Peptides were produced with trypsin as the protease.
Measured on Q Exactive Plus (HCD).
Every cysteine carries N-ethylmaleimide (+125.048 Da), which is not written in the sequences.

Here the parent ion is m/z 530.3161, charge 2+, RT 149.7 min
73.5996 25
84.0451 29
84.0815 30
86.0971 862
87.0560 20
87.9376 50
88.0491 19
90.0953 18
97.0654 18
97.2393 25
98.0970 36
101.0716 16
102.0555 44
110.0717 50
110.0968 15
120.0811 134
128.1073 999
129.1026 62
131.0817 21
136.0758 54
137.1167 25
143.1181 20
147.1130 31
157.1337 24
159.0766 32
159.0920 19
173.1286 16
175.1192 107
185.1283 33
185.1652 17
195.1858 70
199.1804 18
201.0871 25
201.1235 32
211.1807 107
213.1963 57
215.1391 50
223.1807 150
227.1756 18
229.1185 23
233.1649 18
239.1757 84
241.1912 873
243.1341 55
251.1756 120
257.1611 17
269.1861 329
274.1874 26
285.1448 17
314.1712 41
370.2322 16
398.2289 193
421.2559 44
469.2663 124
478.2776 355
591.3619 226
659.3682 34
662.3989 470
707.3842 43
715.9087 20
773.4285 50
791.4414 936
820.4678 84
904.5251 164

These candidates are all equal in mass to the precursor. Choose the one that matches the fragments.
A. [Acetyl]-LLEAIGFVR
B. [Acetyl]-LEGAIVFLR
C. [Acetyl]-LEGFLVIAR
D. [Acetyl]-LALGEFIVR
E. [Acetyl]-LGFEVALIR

It is A, [Acetyl]-LLEAIGFVR. Compare the matched b and y ions: 11 for A, 3 for B, 3 for C, 3 for D and 2 for E.

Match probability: 90%
Marked peaks: 84.0451 is imm E-H2O, 86.0971 is imm L/I, 102.0555 is imm E, 120.0811 is imm F, 128.1073 is a1+, 157.1337 is internal AI-CO, 175.1192 is y1+, 185.1283 is internal AI, 201.0871 is internal EA, 215.1391 is internal LE-CO, 241.1912 is a2+, 243.1341 is internal LE, 251.1756 is b2-H2O+, 257.1611 is y2-NH3+, 269.1861 is b2+, 274.1874 is y2+, 314.1712 is internal LEA, 370.2322 is a3+, 398.2289 is b3+, 421.2559 is y3+, 469.2663 is b4+, 478.2776 is y4+, 591.3619 is y5+, 662.3989 is y6+, 773.4285 is y7-H2O+, 791.4414 is y7+, 904.5251 is y8+